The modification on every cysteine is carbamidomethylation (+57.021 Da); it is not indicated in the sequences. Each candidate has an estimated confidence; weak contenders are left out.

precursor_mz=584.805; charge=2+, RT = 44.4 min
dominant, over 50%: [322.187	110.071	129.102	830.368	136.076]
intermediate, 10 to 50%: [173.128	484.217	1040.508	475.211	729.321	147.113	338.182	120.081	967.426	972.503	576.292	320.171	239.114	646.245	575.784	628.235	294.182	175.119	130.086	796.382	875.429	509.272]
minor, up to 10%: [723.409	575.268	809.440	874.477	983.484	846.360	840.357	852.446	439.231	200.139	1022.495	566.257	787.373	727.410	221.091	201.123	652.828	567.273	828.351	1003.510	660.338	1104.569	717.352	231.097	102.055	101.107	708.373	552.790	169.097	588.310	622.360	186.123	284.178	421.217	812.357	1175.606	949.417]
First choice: KGMETISQFK
Confidence in the match: 0.99
Calculated monoisotopic mass: 1167.5958 Da
Bond coverage: 8 of 9
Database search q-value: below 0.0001
Stretches of unproven order: S7-Q8
Peak assignments:
  147.113 y1
  294.182 y2
  509.272 y4
  622.360 y5
  723.409 y6
  852.446 y7
  983.484 y8
  1040.508 y9
  186.123 b2
  660.338 b6
  875.429 b8
  1022.495 b9
  129.102 y1-H2O
  130.086 y1-NH3
  169.097 b2-NH3
  101.107 a1
  576.292 precursor-NH3²⁺
  102.055 Imm-E
  120.081 Imm-F
Another precursor seems to contribute: SIHTYEDFR (2+, m/z 584.27): y1 175.119, b2 201.123, y2 322.187, b3 338.182, b4 439.231, y4 566.257, y5 729.321, y6 830.368, b7 846.360, y7 967.426

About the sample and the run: Proteolysis was carried out with trypsin. Spectra were acquired by HCD fragmentation; the instrument was Orbitrap Exploris 480.